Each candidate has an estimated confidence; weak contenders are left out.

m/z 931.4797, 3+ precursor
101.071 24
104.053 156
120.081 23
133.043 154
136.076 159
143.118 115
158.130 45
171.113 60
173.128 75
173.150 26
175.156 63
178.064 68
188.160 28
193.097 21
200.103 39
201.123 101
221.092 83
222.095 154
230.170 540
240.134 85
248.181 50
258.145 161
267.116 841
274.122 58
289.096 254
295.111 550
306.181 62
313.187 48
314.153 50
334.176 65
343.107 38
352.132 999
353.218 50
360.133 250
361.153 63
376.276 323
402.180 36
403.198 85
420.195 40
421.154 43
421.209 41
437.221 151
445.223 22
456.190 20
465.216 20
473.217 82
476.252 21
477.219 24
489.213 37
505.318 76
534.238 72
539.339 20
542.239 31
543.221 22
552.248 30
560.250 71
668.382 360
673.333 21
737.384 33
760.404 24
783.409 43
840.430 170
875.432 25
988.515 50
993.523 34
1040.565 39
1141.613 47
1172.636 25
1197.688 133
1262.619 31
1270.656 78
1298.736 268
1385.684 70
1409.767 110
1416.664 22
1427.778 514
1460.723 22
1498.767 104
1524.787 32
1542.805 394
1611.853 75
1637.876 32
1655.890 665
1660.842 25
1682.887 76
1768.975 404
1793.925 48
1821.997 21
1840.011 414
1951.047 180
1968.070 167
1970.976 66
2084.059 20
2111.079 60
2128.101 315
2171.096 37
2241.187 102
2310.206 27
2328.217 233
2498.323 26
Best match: MYGISLC[+57.0215]QAILDETK[+229.1629]GDYEK[+229.1629]
Match probability: 99%
Formula: C117[13C]8H200N26[15N]2O39S2; Precursor error: -0.2 ppm; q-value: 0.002
Identified fragments: b3 (352.13), a2 (267.12), y10 (1655.89), b2 (295.11), whole tag (230.17), y8 (1427.78), y12 (1840.01), y11 (1768.98), y9 (1542.81), y3 (668.38), y1 (376.28), y14 (2128.10), y7 (1298.74), internal C[+57.0215]Q (289.10), internal C[+57.0215]QA (360.13), y16 (2328.22), y13-NH3 (1951.05), y5 (840.43), y13 (1968.07), internal GIS (258.15), imm. Y (136.08), imm. M (104.05), imm. C(cam) (133.04), a4 (437.22), y6 (1197.69), internal GI-CO (143.12), y8-H2O (1409.77), y15 (2241.19), internal IS (201.12), internal GIS-H2O (240.13), internal YG (221.09), internal LC[+57.0215]QA (473.22), y2 (505.32), internal IS-CO (173.13), b5-H2O (534.24), internal YGI (334.18), internal SLC[+57.0215] (361.15), internal GI (171.11), y14-NH3 (2111.08), internal LC[+57.0215] (274.12), internal QAI (313.19), y4 (783.41), internal YGIS (421.21), internal QA (200.10), internal SLC[+57.0215]Q (489.21), internal LC[+57.0215]Q (402.18), y9-H2O (1524.79), y10-H2O (1637.88), b5 (552.25), y16-H2O (2310.21), y18 (2498.32), imm. Q (101.07), y12-H2O (1822.00), internal YG-CO (193.10), b4 (465.22)

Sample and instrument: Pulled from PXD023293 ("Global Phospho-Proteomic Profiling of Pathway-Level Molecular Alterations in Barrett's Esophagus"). The sample was sourced from Homo sapiens. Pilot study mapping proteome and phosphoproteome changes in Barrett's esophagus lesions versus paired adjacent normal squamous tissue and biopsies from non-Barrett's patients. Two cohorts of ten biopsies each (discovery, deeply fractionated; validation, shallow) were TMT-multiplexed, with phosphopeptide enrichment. Experimental condition: material: esophageal biopsy; multiplexed: Barrett's esophagus, paired adjacent normal and non-Barrett's control biopsies. Protein digestion was performed with trypsin. MS used: Q Exactive HF-X. Fragment m/z values are singly charged equivalents where a charge could be assigned, and as recorded otherwise.